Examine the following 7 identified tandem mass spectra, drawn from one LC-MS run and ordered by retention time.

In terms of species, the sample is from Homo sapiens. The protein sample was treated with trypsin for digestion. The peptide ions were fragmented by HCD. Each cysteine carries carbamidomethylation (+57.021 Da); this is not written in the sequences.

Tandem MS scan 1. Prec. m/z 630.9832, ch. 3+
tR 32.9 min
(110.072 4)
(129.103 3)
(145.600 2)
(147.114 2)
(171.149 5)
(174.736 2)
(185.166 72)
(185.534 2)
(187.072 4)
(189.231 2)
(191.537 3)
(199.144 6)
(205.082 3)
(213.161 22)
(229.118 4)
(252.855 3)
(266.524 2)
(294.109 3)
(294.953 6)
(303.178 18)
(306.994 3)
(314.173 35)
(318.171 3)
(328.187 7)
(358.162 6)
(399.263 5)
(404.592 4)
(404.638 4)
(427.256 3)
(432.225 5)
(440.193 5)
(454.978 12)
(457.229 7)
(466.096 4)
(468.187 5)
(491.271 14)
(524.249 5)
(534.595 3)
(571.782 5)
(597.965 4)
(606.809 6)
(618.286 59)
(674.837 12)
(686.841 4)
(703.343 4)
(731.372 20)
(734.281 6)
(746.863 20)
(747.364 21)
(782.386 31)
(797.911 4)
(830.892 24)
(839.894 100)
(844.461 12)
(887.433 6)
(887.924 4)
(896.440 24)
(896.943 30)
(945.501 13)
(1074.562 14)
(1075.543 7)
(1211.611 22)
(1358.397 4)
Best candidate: VLDASGHHETLIGEEQR 0.99
PTMs: none; Backbone bonds with an ion: 14 of 16
Interpreted peaks: 839.894 = y15^2 | 185.166 = a2 | 618.286 = y5 | 782.386 = y14^2 | 896.943 = y16^2+i | 896.440 = y16^2 | 830.892 = y15-18^2 | 213.161 = b2 | 1211.611 = y10 | 747.364 = y13^2+i | 746.863 = y13^2 | 731.372 = y6 | 303.178 = y2 | 1074.562 = y9 | 945.501 = y8 | 844.461 = y7 | 674.837 = y11^2 | 328.187 = b3 | 887.433 = y16-18^2 | 571.782 = b11-18^2 | 524.249 = b10^2 | 432.225 = y3 | 887.924 = y16-17^2 | 703.343 = y12^2 | 229.118 = int(LD) | 597.965 = y16^3 | 187.072 = int(DA) | 110.072 = imm H

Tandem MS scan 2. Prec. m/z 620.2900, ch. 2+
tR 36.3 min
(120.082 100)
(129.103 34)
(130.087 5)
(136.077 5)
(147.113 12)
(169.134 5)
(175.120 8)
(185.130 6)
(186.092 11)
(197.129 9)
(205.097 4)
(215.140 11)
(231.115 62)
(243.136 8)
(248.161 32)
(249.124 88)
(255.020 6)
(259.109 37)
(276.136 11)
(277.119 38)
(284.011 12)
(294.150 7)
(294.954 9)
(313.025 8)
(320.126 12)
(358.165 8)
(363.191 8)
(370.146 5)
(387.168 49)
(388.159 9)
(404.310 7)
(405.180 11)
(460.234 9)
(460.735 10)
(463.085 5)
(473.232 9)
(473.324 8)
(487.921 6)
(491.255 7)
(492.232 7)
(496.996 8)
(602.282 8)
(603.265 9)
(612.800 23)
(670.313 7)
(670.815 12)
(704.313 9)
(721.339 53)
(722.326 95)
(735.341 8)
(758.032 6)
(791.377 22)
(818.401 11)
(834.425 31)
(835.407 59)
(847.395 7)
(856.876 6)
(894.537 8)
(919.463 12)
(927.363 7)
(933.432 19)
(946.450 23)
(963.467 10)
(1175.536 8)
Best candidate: EFQLTEEN[Deamidated]TK 0.99
PTMs: deamidation on N8; Backbone bonds with an ion: 7 of 9
Interpreted peaks: 120.082 = imm F | 722.326 = y6 | 249.124 = a2 | 835.407 = y7 | 387.168 = b3-18 | 277.119 = b2 | 259.109 = b2-18 | 129.103 = y1-18 | 248.161 = y2 | 147.113 = y1 | 405.180 = b3 | 276.136 = int(FQ) | 215.140 = int(LT) | 963.467 = y8 | 603.265 = y5-18 | 704.313 = y6-18 | 197.129 = int(LT-18) | 473.232 = y8-18^2 | 363.191 = y3 | 602.282 = b5-17 | 492.232 = y4 | 130.087 = y1-17

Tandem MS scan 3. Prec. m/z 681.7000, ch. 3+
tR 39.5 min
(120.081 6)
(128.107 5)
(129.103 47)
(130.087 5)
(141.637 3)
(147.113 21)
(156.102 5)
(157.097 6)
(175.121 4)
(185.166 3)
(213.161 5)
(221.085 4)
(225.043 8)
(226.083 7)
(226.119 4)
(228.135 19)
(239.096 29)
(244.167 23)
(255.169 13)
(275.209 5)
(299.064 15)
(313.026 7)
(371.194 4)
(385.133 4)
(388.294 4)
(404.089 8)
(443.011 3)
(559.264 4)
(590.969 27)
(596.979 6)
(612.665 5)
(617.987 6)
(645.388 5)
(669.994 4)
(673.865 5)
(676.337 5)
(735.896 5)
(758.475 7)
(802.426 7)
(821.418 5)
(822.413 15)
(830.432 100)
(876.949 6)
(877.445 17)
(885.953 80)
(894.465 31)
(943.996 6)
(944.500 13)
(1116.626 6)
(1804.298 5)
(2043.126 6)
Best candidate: [Carbamyl]-LVQGDQDKTEQLEQLKK 0.99
PTMs: carbamylation on the N-terminus; Backbone bonds with an ion: 9 of 16
Interpreted peaks: 830.432 = y14^2 | 885.953 = y15-17^2 | 129.103 = a1 | 894.465 = y15^2 | 147.113 = y1 | 228.135 = int(VQ) | 944.500 = y16^2+i | 758.475 = y6 | 1116.626 = y9 | 943.996 = y16^2 | 157.097 = b1 | 645.388 = y5 | 821.418 = y14-18^2 | 735.896 = y12-17^2 | 130.087 = y1-17 | 275.209 = y2 | 371.194 = int(EQL) | 388.294 = y3

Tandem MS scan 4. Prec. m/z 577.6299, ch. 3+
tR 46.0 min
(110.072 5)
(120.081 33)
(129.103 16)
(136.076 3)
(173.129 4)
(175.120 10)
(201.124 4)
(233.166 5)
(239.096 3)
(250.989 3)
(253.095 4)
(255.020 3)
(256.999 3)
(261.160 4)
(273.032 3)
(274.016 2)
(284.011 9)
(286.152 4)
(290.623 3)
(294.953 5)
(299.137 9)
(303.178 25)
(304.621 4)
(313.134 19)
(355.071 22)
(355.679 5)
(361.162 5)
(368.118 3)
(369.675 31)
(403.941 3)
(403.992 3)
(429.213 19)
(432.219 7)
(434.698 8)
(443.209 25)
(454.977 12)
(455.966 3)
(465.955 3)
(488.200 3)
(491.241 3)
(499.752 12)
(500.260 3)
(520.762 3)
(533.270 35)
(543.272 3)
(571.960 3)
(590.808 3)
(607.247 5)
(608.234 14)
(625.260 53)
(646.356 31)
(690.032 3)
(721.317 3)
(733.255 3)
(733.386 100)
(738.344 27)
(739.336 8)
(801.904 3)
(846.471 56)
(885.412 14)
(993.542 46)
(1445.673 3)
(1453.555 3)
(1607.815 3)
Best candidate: KEN[Deamidated]DHLFLSLTEQR 0.99
PTMs: deamidation on N3; Backbone bonds with an ion: 11 of 13
Interpreted peaks: 733.386 = y6 | 846.471 = y7 | 625.260 = b5 | 993.542 = y8 | 533.270 = y4 | 120.081 = imm F | 369.675 = b6^2 | 646.356 = y5 | 738.344 = b6 | 443.209 = b7^2 | 303.178 = y2 | 313.134 = b5^2 | 608.234 = b5-17 | 885.412 = b7 | 499.752 = b8^2 | 175.120 = y1 | 434.698 = b7-17^2 | 432.219 = y3 | 607.247 = b5-18 | 110.072 = imm H | 233.166 = int(LF-28) | 361.162 = b6-17^2 | 286.152 = y2-17 | 201.124 = int(LS) | 253.095 = int(DH) | 261.160 = int(LF) | 173.129 = int(LS-28) | 304.621 = b5-17^2 | 721.317 = b6-17 | 801.904 = y13^2 | 590.808 = b10-18^2 | 368.118 = int(N[Deamidated]DH) | 491.241 = b8-17^2 | 543.272 = b9^2 | 571.960 = p-17^3 | 488.200 = b4

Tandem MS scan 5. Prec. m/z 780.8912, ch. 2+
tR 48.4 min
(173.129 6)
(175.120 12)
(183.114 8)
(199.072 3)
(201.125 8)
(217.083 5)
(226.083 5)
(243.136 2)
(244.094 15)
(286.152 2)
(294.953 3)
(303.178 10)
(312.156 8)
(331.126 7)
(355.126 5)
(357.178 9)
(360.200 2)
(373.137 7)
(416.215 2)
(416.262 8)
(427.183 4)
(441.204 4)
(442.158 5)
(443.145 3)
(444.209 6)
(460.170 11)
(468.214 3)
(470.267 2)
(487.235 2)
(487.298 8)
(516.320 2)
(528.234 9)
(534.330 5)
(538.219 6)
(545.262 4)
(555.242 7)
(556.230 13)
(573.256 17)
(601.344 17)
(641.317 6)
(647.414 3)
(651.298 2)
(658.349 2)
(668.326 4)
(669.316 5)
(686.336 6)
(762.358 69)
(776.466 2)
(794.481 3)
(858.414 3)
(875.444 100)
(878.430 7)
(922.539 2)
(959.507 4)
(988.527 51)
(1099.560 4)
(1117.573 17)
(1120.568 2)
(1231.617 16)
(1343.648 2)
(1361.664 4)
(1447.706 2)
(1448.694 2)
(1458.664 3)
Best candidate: LSENEIICN[Deamidated]ALQR 0.99
PTMs: deamidation on N9; Backbone bonds with an ion: 11 of 12
Interpreted peaks: 875.444 = y7 | 762.358 = y6 | 988.527 = y8 | 1117.573 = y9 | 573.256 = b5 | 1231.617 = y10 | 244.094 = int(EN) | 556.230 = b5-17 | 175.120 = y1 | 460.170 = int(SENE) | 303.178 = y2 | 357.178 = int(NEI) | 201.125 = b2 | 312.156 = b3-18 | 183.114 = b2-18 | 487.298 = y4 | 416.262 = y3 | 373.137 = int(ENE) | 331.126 = int(SEN) | 555.242 = b5-18 | 444.209 = b4 | 686.336 = b6 | 173.129 = a2 | 355.126 = int(ENE-18) | 669.316 = b6-17 | 217.083 = int(SE) | 226.083 = int(EN-18) | 668.326 = b6-18 | 427.183 = b4-17 | 545.262 = a5 | 1099.560 = y9-18 | 858.414 = y7-17 | 199.072 = int(SE-18) | 470.267 = y4-17 | 243.136 = int(EI) | 1447.706 = y12 | 286.152 = y2-17 | 1343.648 = y11-17 | 416.215 = a4

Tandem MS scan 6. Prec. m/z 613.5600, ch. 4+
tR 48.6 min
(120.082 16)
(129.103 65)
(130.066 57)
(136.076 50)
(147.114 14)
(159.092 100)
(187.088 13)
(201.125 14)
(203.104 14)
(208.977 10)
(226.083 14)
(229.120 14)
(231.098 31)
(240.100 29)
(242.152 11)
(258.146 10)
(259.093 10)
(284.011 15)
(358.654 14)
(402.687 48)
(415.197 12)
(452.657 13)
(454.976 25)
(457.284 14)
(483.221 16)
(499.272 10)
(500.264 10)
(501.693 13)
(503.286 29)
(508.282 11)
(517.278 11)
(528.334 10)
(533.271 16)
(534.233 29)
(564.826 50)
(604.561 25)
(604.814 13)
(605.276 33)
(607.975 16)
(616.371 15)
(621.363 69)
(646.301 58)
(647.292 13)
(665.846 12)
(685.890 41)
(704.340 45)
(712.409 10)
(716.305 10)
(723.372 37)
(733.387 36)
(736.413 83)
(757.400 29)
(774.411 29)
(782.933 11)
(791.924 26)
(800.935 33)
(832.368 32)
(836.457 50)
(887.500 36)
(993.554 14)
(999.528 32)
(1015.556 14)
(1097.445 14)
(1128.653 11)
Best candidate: EQKDYWETELLQLKEQNQK at M+1 0.90
PTMs: none; Backbone bonds with an ion: 10 of 18
Interpreted peaks: 159.092 = imm W | 736.413 = y12^2 | 621.363 = y10^2 | 129.103 = y1-18 | 136.076 = imm Y | 564.826 = y9^2 | 685.890 = y11^2 | 887.500 = y7 | 800.935 = y13^2 | 832.368 = b6-18 | 231.098 = int(ET) | 240.100 = b2-18 | 774.411 = y6 | 791.924 = y13-18^2 | 483.221 = b4-18 | 203.104 = int(ET-28) | 147.114 = y1 | 1015.556 = y8 | 1128.653 = y9 | 242.152 = int(LQ) | 517.278 = y4 | 508.282 = y8^2 | 258.146 = y2-17 | 499.272 = y8-18^2

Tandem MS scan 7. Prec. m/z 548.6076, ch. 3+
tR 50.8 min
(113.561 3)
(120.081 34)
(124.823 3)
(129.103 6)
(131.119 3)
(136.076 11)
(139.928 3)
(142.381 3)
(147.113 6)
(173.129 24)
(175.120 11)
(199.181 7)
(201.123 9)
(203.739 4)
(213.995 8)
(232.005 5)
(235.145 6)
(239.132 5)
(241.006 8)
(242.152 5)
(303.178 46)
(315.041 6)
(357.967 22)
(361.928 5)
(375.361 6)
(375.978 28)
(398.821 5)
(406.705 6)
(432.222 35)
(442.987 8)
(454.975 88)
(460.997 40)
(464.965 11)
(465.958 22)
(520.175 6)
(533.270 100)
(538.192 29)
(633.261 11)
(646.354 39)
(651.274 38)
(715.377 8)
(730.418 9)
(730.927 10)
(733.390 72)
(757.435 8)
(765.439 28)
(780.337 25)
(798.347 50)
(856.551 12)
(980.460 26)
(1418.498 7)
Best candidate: [Acetyl]-ENDHLFLSLTEQR 0.99
PTMs: acetylation on the N-terminus; Backbone bonds with an ion: 9 of 12
Interpreted peaks: 533.270 = y4 | 733.390 = y6 | 798.347 = b6 | 303.178 = y2 | 646.354 = y5 | 651.274 = b5 | 432.222 = y3 | 120.081 = imm F | 538.192 = b4 | 980.460 = b8-18 | 780.337 = b6-18 | 173.129 = int(LS-28) | 633.261 = b5-18 | 175.120 = y1 | 201.123 = int(LS) | 715.377 = y6-18 | 520.175 = b4-18